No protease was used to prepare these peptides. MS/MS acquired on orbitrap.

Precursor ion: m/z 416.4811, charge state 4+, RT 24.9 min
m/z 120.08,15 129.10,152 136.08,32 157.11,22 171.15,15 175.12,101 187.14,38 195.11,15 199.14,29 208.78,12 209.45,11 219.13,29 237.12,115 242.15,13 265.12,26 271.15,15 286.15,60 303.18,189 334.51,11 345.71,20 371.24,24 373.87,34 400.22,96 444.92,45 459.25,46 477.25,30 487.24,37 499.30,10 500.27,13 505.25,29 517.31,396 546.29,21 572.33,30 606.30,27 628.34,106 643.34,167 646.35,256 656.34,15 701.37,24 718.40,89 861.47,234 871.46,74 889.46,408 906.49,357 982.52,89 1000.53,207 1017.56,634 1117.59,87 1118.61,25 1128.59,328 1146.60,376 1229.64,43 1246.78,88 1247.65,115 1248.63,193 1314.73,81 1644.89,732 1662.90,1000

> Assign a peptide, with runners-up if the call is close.
RRYLENGKETLQR (good); or RRVFTNSRERWR (speculative)
More than one peptide fits the precursor and some of the fragments.

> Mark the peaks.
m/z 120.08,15[n/a] 129.10,152[n/a] 136.08,32[imm. Y] 157.11,22[b2(2+)] 171.15,15[n/a] 175.12,101[y1] 187.14,38[n/a] 195.11,15[n/a] 199.14,29[n/a] 208.78,12[n/a] 209.45,11[n/a] 219.13,29[n/a] 237.12,115[n/a] 242.15,13[int(LQ)] 265.12,26[n/a] 271.15,15[n/a] 286.15,60[y2-NH3] 303.18,189[y2] 334.51,11[n/a] 345.71,20[n/a] 371.24,24[n/a] 373.87,34[n/a] 400.22,96[n/a] 444.92,45[n/a] 459.25,46[b3-NH3] 477.25,30[n/a] 487.24,37[n/a] 499.30,10[y4-H2O] 500.27,13[n/a] 505.25,29[n/a] 517.31,396[y4] 546.29,21[n/a] 572.33,30[b4-NH3] 606.30,27[n/a] 628.34,106[y5-H2O] 643.34,167[n/a] 646.35,256[y5] 656.34,15[n/a] 701.37,24[b5-NH3] 718.40,89[b5] 861.47,234[a7] 871.46,74[b7-H2O] 889.46,408[b7] 906.49,357[n/a] 982.52,89[n/a] 1000.53,207[b8-NH3] 1017.56,634[b8] 1117.59,87[n/a] 1118.61,25[a9] 1128.59,328[b9-H2O] 1146.60,376[b9] 1229.64,43[b10-H2O] 1246.78,88[n/a] 1247.65,115[b10] 1248.63,193[n/a] 1314.73,81[n/a] 1644.89,732[n/a] 1662.90,1000[p]

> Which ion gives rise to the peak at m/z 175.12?
The annotation at m/z 175.12 is y1, which stands for the last residue (R), charge 1+.

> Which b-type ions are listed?
b2, b5, b7, b8, b9 and b10.

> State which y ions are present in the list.
y1, y2, y4 and y5.